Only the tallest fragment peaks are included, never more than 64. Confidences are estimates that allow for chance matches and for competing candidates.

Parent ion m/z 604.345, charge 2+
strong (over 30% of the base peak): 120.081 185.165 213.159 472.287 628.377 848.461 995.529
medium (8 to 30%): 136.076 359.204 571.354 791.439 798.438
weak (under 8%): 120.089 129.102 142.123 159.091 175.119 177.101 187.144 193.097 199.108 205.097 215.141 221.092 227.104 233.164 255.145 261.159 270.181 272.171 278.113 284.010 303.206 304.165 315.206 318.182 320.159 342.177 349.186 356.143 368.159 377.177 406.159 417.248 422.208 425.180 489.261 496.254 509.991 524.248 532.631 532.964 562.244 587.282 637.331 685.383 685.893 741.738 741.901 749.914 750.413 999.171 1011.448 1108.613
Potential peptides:
1) VLFGYGVLSPR: confident
Modifications: none
Theoretical neutral mass: 1206.6761 Da
Explained intensity: 85%
Bonds covered: 10 of 10
Taxon: Homo sapiens
Precursor neutral mass: 1206.675 Da
Order not fixed by the main ion series: none
Marked peaks: 120.081 -> imm(F); 136.076 -> imm(Y); 175.119 -> y1; 177.101 -> internal FG-CO; 185.165 -> a2; 193.097 -> internal GY-CO; 205.097 -> internal FG; 213.159 -> b2; 221.092 -> internal GY; 233.164 -> internal LF-CO; 255.145 -> y2-NH3; 261.159 -> internal LF; 270.181 -> internal GVL; 272.171 -> y2; 278.113 -> internal GYG; 318.182 -> internal LFG; 320.159 -> internal YGV; 342.177 -> y3-NH3; 359.204 -> y3; 368.159 -> internal FGY; 417.248 -> b4; 425.180 -> internal FGYG; 472.287 -> y4; 489.261 -> y9-H2O++; 571.354 -> y5; 628.377 -> y6; 637.331 -> b6; 791.439 -> y7; 848.461 -> y8; 995.529 -> y9; 1108.613 -> y10

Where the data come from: The biological source of the sample is Homo sapiens. Which fragmentation method? HCD.